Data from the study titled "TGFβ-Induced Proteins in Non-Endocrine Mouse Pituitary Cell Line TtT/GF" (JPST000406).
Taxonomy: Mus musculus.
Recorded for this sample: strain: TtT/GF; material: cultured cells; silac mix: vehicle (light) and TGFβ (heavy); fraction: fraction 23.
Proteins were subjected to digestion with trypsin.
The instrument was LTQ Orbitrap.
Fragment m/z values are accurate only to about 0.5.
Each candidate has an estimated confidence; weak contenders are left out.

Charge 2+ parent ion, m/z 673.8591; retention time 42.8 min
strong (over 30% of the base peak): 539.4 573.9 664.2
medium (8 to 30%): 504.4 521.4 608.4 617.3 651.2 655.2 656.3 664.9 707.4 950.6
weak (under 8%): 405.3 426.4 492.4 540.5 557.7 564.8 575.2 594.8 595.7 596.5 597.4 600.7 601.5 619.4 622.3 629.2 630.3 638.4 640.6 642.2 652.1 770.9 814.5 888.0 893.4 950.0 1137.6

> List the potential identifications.
LSPVGWVSSSHGK(+6)
Confidence: 99%

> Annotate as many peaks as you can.
a5 426.4, y5-17 504.4, y5 521.4, y11(2+) 573.9, y6 608.4, y12(2+) 617.3, b6 640.6, precursor-18(2+) 664.9, y7 707.4, y9 950.6, b11 1137.6